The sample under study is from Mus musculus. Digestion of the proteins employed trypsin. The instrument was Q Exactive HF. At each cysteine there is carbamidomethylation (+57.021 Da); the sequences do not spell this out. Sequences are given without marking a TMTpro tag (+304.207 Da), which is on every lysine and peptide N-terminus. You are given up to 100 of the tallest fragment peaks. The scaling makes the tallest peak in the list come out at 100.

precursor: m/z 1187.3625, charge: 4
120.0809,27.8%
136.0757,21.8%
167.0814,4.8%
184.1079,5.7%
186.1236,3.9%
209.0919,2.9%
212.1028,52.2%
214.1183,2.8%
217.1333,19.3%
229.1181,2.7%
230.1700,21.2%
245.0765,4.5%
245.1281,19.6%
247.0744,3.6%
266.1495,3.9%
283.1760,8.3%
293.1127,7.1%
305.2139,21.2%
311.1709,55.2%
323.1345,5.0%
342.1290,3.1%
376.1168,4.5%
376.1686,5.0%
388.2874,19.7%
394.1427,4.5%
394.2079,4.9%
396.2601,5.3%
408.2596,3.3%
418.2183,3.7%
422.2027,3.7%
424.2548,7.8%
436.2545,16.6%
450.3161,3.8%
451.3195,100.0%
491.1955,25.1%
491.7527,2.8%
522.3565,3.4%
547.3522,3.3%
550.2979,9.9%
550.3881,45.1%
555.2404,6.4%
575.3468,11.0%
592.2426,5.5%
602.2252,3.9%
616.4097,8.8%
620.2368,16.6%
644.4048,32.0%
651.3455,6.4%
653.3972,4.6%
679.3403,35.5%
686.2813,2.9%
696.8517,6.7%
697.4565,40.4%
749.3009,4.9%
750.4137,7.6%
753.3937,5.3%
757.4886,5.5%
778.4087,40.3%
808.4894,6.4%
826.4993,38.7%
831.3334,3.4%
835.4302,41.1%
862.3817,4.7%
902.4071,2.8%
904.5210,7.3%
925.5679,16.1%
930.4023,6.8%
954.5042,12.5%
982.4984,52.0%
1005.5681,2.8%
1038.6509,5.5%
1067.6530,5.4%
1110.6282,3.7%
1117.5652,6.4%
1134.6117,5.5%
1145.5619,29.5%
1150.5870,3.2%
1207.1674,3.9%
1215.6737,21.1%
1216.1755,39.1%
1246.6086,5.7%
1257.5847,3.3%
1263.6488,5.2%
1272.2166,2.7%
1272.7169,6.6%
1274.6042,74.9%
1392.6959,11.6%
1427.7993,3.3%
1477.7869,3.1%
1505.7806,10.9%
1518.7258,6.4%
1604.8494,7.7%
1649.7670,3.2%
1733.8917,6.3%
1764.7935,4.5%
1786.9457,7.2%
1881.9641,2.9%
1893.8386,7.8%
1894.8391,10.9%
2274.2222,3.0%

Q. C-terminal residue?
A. The residue is lysine (K).

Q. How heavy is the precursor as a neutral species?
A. 4745.421 Da = 4 × (m/z − 1.00728).

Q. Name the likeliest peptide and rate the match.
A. MNEVGFYEPFMDEPNVIPNKPYTEEELVEFVK
Estimated confidence: 99%

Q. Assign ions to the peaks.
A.
451.32	y1
1274.60	b8
311.17	PNV internal
212.10	PN internal
982.50	b6
550.39	y2
835.43	b5
697.46	y3
778.41	b4
1216.18	y15²⁺ M+1
826.50	y4
679.34	b3
644.40	PNK internal
1145.56	b7
120.08	imm(F)
491.20	PFMD internal
136.08	imm(Y)
305.21	whole tag
1215.67	y15²⁺
245.13	PF internal
217.13	PF-CO internal
620.24	PFMDE internal
436.25	b1
925.57	y5
954.50	a6
575.35	y7-H2O²⁺
1894.84	b13 M+1
550.30	b2
1893.84	b13
424.25	PNVI internal
750.41	a4
904.52	PNKPY internal
1786.95	y12
293.11	YE internal
1272.72	y16²⁺ M+1
651.35	a3
1518.73	b10
808.49	y4-H2O
1117.57	a7
1246.61	a8
184.11	PN-CO internal
757.49	IPNK internal
1038.65	y6
376.17	PFM internal
749.30	PYTEEE internal
1764.79	b12
376.12	MDE internal
245.08	DE internal
394.14	FMD internal
186.12	NV-CO internal
1207.17	y15-NH3²⁺
247.07	MD internal
408.26	a1
547.35	NK internal
1257.58	b8-NH3
1649.77	b11
342.13	DEP internal
1005.57	PNKPYT internal
214.12	NV internal
229.12	EV internal
1272.22	y16²⁺

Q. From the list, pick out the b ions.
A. b1, b2, b3, b4, b5, b6, b7, b8, b10, b11, b12 and b13.

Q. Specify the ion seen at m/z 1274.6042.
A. m/z: 1274.6042 | Ion: b8 | Description: the first 8 residues (MNEVGFYE), charge 1+

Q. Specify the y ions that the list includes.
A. y1, y2, y3, y4, y5, y6, y12, y15 and y16.

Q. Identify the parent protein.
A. Calsequestrin-2 (Casq2, O09161), residues 211 to 242.